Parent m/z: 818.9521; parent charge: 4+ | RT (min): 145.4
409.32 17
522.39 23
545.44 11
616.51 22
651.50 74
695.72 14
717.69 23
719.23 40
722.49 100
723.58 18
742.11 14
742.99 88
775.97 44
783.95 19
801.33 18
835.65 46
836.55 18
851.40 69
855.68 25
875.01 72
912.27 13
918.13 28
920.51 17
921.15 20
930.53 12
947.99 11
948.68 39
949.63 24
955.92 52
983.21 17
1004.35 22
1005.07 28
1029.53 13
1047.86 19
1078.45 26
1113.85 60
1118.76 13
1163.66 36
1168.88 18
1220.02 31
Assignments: 409.32 (y3 +FDK), 522.39 (y4 +I), 651.50 (y5 +E), 722.49 (y6 +A), 835.65 (y7 +L), 948.68 (y8 +I), 1047.86 (y9 +V), 1118.76 (y10 +A), 717.69 (y13^2+ +PFA), 983.21 (y28^3+), 545.44 (b6), 616.51 (b7 +A), 1168.88 (b13), 920.51 (b19^2+), 1078.45 (b22^2+ +PFA), 1113.85 (b23^2+ +A), 1220.02 (b25^2+ +VI), 723.58 (y6 13C), 836.55 (y7 13C), 949.63 (y8 13C)
First choice: LAAAFAAGSPVVLKPSEETPFAAVILAEIFDK [very likely]
Modifications: none | Elemental formula: C154H242N34O44 | Calculated monoisotopic mass: 3271.7744 Da | Share of listed intensity explained: 49% | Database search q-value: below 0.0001 | Protein's organism: Staphylococcus aureus | Stretches of unproven order: L1-A4, F5-A6, G8-L13, K14-T19, P20-A22, F30-K32

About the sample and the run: The sample was sourced from Staphylococcus aureus subsp. aureus str. Newman. Digestion: trypsin. The spectra were recorded with CID fragmentation. Fragment m/z values are accurate only to about 0.5.